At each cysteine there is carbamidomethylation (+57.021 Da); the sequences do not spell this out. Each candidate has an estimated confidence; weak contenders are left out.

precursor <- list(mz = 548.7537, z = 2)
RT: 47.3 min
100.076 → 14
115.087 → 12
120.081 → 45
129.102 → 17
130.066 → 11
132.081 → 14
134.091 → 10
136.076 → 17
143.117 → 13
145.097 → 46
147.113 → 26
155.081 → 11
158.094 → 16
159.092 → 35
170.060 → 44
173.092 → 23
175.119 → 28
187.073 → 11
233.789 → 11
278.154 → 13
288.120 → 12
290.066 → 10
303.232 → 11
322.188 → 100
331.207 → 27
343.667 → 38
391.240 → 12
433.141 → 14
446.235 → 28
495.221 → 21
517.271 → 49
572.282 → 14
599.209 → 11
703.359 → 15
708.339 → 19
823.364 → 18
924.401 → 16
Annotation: 147.11 y1 | 278.15 y2 | 391.24 y3 | 708.34 y6 | 823.36 y7 | 924.40 y8 | 173.09 b2 | 129.10 y1-H2O | 155.08 b2-H2O | 145.10 a2 | 288.12 int. TDA | 433.14 int. DAMD
Likeliest peptide: ATTDAMDIMK
Assignment confidence: confident
PTMs: none
Formula: C44H77N11O17S2
Calculated mass: 1095.4940 Da
Error: -1.1 ppm
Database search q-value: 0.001
Measured neutral mass: 1095.493 Da

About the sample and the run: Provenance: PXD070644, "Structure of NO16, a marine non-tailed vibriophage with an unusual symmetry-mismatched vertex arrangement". Species listed for the study: Vibrio anguillarum and Elsinorevirus NO16. Conditions of this sample: strain: NO16; material: purified virions; extract: S-Trap trypsin digestion; genome: MH730557. The digesting enzyme was trypsin. The mass spectrometer used was Orbitrap Exploris 240, with HCD as the fragmentation method.